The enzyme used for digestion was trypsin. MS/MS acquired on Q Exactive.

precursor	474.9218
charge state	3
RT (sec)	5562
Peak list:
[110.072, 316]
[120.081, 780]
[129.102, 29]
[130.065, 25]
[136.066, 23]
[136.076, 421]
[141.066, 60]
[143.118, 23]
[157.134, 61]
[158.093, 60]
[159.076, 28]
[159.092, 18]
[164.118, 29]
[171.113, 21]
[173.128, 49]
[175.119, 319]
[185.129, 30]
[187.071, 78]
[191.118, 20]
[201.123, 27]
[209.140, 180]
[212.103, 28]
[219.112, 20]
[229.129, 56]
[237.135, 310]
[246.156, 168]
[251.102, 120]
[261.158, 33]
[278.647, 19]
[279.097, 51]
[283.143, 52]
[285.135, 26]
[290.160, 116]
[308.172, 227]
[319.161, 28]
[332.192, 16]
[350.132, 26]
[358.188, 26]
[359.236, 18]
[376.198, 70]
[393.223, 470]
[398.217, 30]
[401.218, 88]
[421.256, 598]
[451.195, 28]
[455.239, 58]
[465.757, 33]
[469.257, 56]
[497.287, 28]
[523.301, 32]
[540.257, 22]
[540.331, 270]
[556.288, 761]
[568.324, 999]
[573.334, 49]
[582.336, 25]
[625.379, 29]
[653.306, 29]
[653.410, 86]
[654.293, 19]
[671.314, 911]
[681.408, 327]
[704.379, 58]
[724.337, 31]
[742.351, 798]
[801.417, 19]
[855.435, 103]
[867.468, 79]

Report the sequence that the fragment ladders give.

The 3+ precursor at m/z 474.9218 corresponds to a neutral mass of 1421.744 Da.

y series from the C-terminal end, starting value H2O + H+ (19.018):
y1 175.119: +156.101 = R
y2 246.156: +71.037 = A
y3 393.223: +147.067 = F
y4 556.288: +163.065 = Y
y5 671.314: +115.026 = D
y6 742.351: +71.037 = A
y7 855.435: +113.084 = L/I
From the final y ion to the whole peptide (MH+): 567.32 = unidentified residues

From the N-terminus, the b series, with one proton (1.007) as its origin:
b2 237.135: +236.128 = a gap that could be H + V
b3 308.172: +71.037 = A
b4 421.256: +113.084 = L/I
b5 568.324: +147.068 = F
b6 681.408: +113.084 = L/I
b 867.468: +186.060 = a gap that could be W, or A + D, or E + G

Sequence with mass gaps: [236.128 Da]ALFLADYFAR. Each L may be isoleucine.

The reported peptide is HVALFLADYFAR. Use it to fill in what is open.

HV weighs 236.127, for the gap of 236.128.
Total: 1421.746 Da calculated, 1421.744 Da from the precursor.

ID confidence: 0.99
Matched peaks: 568.324: b5, 671.314: y5, 742.351: y6, 120.081: imm F, 556.288: y4, 421.256: b4, 393.223: y3, 136.076: imm Y, 681.408: b6, 175.119: y1, 110.072: imm H, 237.135: b2, 540.331: a5, 308.172: b3, 209.140: a2, 246.156: y2, 251.102: int(DY-CO), 290.160: b3-H2O, 855.435: y7, 653.410: a6, 867.468: b8, 187.071: int(AD), 376.198: y3-NH3, 157.134: int(AL-CO), 158.093: y1-NH3, 229.129: y2-NH3, 279.097: int(DY), 261.158: int(LF), 724.337: y6-H2O, 185.129: int(AL), 653.306: y5-H2O, 159.076: int(AD-CO), 350.132: int(ADY), 143.118: int(VA-CO), 171.113: int(VA), 191.118: int(FA-CO), 219.112: int(FA), 654.293: y5-NH3, 278.647: y4^2